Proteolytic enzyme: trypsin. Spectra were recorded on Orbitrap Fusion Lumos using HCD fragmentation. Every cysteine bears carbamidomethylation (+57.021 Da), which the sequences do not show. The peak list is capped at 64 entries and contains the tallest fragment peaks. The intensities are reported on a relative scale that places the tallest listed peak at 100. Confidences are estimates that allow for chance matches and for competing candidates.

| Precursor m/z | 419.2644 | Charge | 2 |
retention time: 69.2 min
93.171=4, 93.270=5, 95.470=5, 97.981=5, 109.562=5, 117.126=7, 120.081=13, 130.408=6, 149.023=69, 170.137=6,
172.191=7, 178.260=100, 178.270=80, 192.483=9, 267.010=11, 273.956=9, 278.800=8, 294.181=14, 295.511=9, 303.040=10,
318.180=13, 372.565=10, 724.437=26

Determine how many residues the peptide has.
Residues: 7.

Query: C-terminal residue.
Lysine, written K.

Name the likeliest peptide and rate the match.
IGFLLFK
Confidence: 0.90

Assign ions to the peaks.
* 294.181 = y2 +FK
* 724.437 = y6
* 318.180 = b3 +IGF
* 120.081 = immonium F

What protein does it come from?
G protein-coupled receptor kinase (GRK3, A0A8I5R4Y3, Papio anubis), residues 44 to 50.